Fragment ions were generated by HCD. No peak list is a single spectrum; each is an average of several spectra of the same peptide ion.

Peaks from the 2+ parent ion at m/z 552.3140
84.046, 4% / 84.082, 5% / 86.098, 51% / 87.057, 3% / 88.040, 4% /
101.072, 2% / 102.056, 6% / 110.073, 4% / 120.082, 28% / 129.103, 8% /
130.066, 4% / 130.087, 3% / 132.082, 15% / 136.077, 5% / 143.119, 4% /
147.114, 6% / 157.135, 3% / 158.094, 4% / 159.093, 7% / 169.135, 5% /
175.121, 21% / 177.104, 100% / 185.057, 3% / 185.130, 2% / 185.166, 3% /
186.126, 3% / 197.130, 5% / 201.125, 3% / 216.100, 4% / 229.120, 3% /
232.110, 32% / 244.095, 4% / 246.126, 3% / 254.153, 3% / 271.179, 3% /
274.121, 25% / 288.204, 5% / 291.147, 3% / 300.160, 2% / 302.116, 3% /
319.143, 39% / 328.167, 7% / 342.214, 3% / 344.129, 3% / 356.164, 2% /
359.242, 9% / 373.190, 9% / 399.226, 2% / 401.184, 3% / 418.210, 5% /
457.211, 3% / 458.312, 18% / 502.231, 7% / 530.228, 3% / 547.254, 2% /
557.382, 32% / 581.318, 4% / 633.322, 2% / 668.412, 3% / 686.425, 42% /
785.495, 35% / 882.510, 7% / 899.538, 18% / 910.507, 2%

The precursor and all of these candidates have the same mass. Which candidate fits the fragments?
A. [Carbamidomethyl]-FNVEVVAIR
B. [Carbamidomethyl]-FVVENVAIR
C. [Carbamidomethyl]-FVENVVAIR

A, which is [Carbamidomethyl]-FNVEVVAIR. In terms of matched b and y ions, the counts are 11 for A, 5 for B and 7 for C.

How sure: high
Peaks accounted for:
Imm-E-H2O: 84.046
Imm-L/I: 86.098
Imm-N: 87.057
Imm-E: 102.056
Imm-F: 120.082
int AI-CO: 157.135
y1-NH3+: 158.094
y1+: 175.121
a1+: 177.104
int AI: 185.130
int VE-CO: 201.125
int VE: 229.120
y2-NH3+: 271.179
y2+: 288.204
a2+: 291.147
b2-NH3+: 302.116
b2+: 319.143
y3-NH3+: 342.214
y3+: 359.242
int EVVA: 399.226
b3-NH3+: 401.184
b3+: 418.210
y4+: 458.312
b4-NH3+: 530.228
b4+: 547.254
y5+: 557.382
y6-H2O+: 668.412
y6+: 686.425
y7+: 785.495
y8-NH3+: 882.510
y8+: 899.538